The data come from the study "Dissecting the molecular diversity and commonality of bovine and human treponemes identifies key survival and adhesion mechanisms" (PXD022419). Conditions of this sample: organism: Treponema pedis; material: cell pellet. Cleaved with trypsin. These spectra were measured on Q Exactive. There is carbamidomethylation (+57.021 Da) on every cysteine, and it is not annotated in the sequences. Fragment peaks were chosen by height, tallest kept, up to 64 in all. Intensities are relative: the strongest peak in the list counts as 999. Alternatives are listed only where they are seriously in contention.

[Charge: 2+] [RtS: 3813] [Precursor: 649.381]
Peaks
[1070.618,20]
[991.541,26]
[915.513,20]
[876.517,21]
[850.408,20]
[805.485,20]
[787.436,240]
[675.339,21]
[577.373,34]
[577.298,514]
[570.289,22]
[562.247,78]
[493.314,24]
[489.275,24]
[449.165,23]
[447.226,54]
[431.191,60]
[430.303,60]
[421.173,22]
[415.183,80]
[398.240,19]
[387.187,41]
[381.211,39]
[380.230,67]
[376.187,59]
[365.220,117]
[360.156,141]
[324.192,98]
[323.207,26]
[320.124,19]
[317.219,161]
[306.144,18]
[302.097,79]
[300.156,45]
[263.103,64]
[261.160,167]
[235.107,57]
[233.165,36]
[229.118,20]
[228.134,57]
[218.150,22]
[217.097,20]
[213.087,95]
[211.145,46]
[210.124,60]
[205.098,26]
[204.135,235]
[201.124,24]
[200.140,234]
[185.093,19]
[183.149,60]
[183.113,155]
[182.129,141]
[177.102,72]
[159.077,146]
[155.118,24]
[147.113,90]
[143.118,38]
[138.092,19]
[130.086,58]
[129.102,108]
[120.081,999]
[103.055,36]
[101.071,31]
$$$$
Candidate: QVLGIPIPDFAK (99%)
Formula: C62H100N14O16; Calculated mass: 1296.7442 Da; Intensity explained: 62%; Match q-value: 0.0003; Neutral mass: 1296.747 Da; Residues whose order the peaks leave open: Q1-V2, L3-G4, P6-I7, P8-D9
Peak annotations: a1 101.071; imm F 120.081; y1-H2O 129.102; y1-NH3 130.086; y1 147.113; int IP-CO 183.149; int PD-CO 185.093; a2 200.140; y2-NH3 201.124; b2-H2O 210.124; int IP 211.145; int PD 213.087; y2 218.150; b2 228.134; int DF-CO 235.107; int DF 263.103; b3-H2O 323.207; b3-NH3 324.192; int PDF 360.156; y3 365.220; b4-H2O 380.230; b4-NH3 381.211; b4 398.240; int PDFA 431.191; b5-H2O 493.314; int PIPDF 570.289; y5 577.298; y7 787.436; y10 1070.618
Probably mixed in: TGFDADIFIIGK/2 at m/z 648.85, with b2 159.077; y2 204.135; b3 306.144; y3 317.219; b4 421.173; y4 430.303; y5 577.373; y7 805.485; y8 876.517; y9 991.541